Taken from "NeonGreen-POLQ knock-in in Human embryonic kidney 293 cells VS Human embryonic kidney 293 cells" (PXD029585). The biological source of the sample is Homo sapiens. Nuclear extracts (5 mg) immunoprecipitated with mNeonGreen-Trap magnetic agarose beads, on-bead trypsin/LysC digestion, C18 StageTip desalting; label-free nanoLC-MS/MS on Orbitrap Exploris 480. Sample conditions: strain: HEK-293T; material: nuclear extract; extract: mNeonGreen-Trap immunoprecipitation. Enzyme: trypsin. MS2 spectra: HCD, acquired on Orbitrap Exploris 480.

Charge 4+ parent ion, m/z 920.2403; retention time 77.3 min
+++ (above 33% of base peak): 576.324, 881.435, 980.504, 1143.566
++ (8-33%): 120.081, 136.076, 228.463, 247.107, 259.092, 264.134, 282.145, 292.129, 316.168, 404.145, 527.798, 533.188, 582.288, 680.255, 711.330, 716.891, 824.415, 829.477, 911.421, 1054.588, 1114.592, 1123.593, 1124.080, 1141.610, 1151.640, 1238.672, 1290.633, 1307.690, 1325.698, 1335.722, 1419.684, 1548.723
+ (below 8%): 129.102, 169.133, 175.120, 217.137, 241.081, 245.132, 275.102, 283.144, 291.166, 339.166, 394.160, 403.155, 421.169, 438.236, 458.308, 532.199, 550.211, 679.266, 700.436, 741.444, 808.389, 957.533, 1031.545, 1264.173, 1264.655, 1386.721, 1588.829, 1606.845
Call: LMAVTEYIPPKPAIHPSCLPSPPSPPQEEIGLIR (confidence 0.90)
Calculated monoisotopic mass: 3676.9361 Da | Error: -1.1 ppm | Protein match: Large ribosomal subunit protein uL10m (MRPL10, Q7Z7H8) | Residues: 47-80 | Organism: Homo sapiens
Matched peaks: 136.076 = immonium Y; 175.120 = y1; 217.137 = a2; 245.132 = b2; 264.134 = int PSP-H2O; 282.145 = int PSP; 316.168 = b3; 394.160 = int TEY; 458.308 = y4; 527.798 = y9(2+); 576.324 = y10(2+); 700.436 = y6; 716.891 = y13(2+); 808.389 = b7; 829.477 = y7; 957.533 = y8; 1031.545 = b19(2+); 1054.588 = y9; 1114.592 = b21-H2O(2+); 1123.593 = b21(2+); 1151.640 = y10; 1238.672 = y11; 1335.722 = y12
Probable second peptide in the scan: QYEEFYVGLEGSFGSK (2+, m/z 920.43): 291.166 = y3; 292.129 = b2; 421.169 = b3; 438.236 = y4; 550.211 = b4; 582.288 = y6; 711.330 = y7; 824.415 = y8; 881.435 = y9; 980.504 = y10; 1143.566 = y11; 1290.633 = y12; 1419.684 = y13; 1548.723 = y14